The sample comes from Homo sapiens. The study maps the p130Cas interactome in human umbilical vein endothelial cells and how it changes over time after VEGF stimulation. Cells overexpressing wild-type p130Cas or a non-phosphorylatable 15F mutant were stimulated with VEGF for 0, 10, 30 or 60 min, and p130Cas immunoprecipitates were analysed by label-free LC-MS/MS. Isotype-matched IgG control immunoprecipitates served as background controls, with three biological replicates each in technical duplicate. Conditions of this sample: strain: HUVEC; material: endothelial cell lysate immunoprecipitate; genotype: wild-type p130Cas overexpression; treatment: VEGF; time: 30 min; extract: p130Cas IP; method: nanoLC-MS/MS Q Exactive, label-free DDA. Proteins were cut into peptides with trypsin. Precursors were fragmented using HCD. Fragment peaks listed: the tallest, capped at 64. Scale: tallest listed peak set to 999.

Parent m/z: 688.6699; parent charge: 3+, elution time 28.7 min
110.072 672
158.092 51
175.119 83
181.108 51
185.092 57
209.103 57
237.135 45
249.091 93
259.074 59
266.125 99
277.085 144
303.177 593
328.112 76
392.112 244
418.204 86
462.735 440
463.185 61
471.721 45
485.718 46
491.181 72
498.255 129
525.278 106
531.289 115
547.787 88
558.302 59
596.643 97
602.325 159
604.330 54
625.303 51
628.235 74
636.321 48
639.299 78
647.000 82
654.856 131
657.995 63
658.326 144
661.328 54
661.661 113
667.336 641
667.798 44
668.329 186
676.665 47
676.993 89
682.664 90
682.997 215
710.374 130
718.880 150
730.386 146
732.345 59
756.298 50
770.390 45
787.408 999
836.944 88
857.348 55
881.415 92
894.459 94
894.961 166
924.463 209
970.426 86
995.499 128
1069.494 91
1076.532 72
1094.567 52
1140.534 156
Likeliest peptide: M(+15.99)EDVHQTLVAHGQALDAGR
ID confidence: almost certain, 99%
Formula: C85H138N28O30S; Share of listed intensity explained: 86%; Residues the ladder does not order: M1-E2, A17-G18
What each peak is: 110.07 is H immonium, 158.09 is y1-NH3+, 175.12 is y1+, 181.11 is internal-AH-CO, 209.10 is internal-AH, 237.14 is internal-VH, 249.09 is a2+, 259.07 is b2-H2O+, 266.13 is internal-HQ, 277.09 is b2+, 303.18 is y3+, 328.11 is b3-CH4SO+, 392.11 is b3+, 418.20 is y4+, 462.74 is y9++, 463.19 is a4+, 485.72 is b8++, 491.18 is b4+, 498.26 is y10++, 531.29 is y5+, 547.79 is y11++, 558.30 is y16+++, 596.64 is y17+++, 602.33 is y6+, 604.33 is y12++, 628.24 is b5+, 639.30 is b11++, 654.86 is y13++, 667.34 is p-CH4SO+++, 682.66 is p-H2O+++, 683.00 is p-NH3+++, 710.37 is y14-NH3++, 718.88 is y14++, 730.39 is y7+, 756.30 is b6+, 787.41 is y8+, 836.94 is y16++, 857.35 is b7+, 881.42 is b16++, 894.46 is y17++, 894.96 is y17++ isotope, 924.46 is y9+, 970.43 is b8+, 995.50 is y10+, 1069.49 is b9+, 1076.53 is b10-CH4SO+, 1094.57 is y11+, 1140.53 is b10+